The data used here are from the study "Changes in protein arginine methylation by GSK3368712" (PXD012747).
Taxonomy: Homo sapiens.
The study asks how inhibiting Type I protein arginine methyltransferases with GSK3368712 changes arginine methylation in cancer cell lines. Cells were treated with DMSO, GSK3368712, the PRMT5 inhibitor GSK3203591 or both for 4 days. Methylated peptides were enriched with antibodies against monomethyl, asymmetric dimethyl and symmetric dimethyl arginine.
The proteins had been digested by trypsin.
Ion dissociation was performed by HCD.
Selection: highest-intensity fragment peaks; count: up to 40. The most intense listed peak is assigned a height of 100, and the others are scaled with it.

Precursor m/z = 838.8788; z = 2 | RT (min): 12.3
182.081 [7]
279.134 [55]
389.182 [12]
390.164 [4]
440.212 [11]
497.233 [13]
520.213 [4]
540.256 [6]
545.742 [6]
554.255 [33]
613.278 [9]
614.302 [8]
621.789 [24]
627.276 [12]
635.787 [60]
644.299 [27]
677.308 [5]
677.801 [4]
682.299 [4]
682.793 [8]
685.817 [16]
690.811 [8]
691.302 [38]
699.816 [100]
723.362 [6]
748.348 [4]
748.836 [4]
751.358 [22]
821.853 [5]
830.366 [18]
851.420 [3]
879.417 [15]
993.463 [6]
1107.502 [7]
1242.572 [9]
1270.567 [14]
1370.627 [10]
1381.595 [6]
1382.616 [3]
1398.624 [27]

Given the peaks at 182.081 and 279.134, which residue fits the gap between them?
Delta = 97.053; match: proline (P) (residue mass 97.053).

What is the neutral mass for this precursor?
It is 1675.743 Da, since (m/z − 1.00728) × 2 gives that value.

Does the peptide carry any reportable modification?
Yes, the peptide carries methylation on R3.

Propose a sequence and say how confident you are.
  ASR[+14.0157]GGGNHQNNYQPY (prob. 0.99)

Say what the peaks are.
y1 182.08, y2 279.13, y3-H2O 389.18, y3-NH3 390.16, b9(2+) 440.21, b10(2+) 497.23, int QNNY 520.21, b11-NH3(2+) 545.74, b11(2+) 554.26, b7 614.30, b12-NH3(2+) 627.28, b12(2+) 635.79, b13-H2O(2+) 690.81, b13-NH3(2+) 691.30, b13(2+) 699.82, a8 723.36, b14(2+) 748.35, b8 751.36, parent-NH3(2+) 830.37, a9 851.42, b9 879.42, b10 993.46, b11 1107.50, a12 1242.57, b12 1270.57, a13 1370.63, b13-NH3 1381.60, b13 1398.62

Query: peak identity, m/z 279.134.
m/z 279.134 corresponds to y2, i.e. the last 2 residues (PY), charge 1+.

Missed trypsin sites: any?
Missed sites: 0.